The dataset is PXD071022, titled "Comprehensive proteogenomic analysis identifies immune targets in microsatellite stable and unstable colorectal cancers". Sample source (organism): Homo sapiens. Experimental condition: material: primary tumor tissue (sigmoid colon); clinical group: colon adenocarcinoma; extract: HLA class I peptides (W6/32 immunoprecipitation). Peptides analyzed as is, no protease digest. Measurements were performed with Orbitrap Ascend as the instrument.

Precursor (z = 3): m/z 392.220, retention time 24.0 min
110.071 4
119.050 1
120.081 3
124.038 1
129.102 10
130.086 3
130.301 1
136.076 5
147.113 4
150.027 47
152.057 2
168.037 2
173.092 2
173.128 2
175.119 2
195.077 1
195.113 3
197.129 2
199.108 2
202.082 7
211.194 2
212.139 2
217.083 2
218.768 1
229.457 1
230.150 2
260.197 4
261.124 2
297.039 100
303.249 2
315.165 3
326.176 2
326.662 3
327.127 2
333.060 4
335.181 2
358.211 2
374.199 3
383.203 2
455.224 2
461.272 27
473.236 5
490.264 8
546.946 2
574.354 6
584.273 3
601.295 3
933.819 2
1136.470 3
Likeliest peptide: KTQDQISNIK
Probability: 99%
Mods: none
Calculated monoisotopic mass: 1173.6354 Da
Bond coverage: 7 of 9
Protein match: LIM and SH3 domain protein 1 (LASP1, Q14847)
Species: Homo sapiens
Observed mass: 1173.638 Da
Matched peaks: 129.102 = y1-H2O | 130.086 = y1-NH3 | 147.113 = y1 | 212.139 = b2-H2O | 230.150 = b2 | 260.197 = y2 | 315.165 = internal ISN | 358.211 = b3 | 455.224 = b4-H2O | 461.272 = y4 | 473.236 = b4 | 574.354 = y5 | 584.273 = b5-NH3 | 601.295 = b5